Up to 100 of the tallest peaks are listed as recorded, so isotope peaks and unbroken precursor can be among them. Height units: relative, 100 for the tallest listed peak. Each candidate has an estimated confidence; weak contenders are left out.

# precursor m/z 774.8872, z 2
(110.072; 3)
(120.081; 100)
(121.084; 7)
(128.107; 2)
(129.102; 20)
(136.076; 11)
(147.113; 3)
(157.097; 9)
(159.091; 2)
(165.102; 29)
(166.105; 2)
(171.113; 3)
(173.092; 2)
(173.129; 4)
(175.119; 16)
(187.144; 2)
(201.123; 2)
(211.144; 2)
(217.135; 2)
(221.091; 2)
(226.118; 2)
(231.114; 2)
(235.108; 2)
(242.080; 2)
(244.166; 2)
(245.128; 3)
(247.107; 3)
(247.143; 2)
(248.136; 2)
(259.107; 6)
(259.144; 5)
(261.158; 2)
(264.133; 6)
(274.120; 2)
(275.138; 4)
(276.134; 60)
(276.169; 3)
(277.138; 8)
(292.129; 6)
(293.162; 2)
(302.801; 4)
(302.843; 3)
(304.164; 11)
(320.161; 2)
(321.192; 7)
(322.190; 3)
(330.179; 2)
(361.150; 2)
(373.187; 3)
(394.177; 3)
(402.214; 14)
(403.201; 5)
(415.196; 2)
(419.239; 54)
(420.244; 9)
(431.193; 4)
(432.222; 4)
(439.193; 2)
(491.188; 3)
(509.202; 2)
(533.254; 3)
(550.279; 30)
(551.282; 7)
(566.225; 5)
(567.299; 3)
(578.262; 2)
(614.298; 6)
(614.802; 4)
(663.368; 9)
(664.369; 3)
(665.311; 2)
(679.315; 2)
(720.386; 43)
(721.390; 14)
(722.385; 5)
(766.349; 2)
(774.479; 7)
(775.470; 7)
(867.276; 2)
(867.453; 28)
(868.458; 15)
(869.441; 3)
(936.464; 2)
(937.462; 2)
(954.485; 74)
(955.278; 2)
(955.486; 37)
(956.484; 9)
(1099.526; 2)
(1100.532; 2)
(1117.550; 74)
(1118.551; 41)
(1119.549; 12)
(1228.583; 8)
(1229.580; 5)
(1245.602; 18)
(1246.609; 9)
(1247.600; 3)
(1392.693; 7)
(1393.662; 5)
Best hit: GVFQYSFGLMPFR
Confidence: confident
Formula: C75H105N17O17S; Error: +0.2 ppm; Matched intensity: 81%; Cleavages seen: 11 of 12; Protein: 2-acylglycerol O-acyltransferase 2 (Mogat2, Q80W94); Residues: 265-277; Neutral mass: 1547.760 Da
Fragment matches: immonium F 120.081 | immonium F 13C 121.084 | a2 129.102 | immonium Y 136.076 | b2 157.097 | internal GL 171.113 | y1 175.119 | internal PF-CO 217.135 | internal SF 235.108 | internal PF 245.128 | internal VF 247.143 | internal QY-CO 264.133 | internal FQ 276.134 | a3 276.169 | internal FQ 13C 277.138 | internal QY 292.129 | b3 304.164 | y2 322.190 | y3-NH3 402.214 | b4-NH3 415.196 | y3 419.239 | y3 13C 420.244 | b4 432.222 | y4-NH3 533.254 | y4 550.279 | y4 13C 551.282 | b5-NH3 578.262 | y10-H2O++ 614.298 | y10-H2O++ 13C 614.802 | y5 663.368 | y5 13C 664.369 | y6 720.386 | y6 13C 721.390 | y7 867.453 | y7 13C 868.458 | y8-H2O 936.464 | y8-H2O 13C 937.462 | y8 954.485 | y8 13C 955.486 | y8 13C2 956.484 | y9-H2O 1099.526 | y9-NH3 1100.532 | y9 1117.550 | y9 13C 1118.551 | y9 13C2 1119.549 | y10-NH3 1228.583 | y10-NH3 13C 1229.580 | y10 1245.602 | y10 13C 1246.609

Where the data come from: Sample origin: Mus musculus. The digest was prepared with trypsin. Ion dissociation was performed by HCD.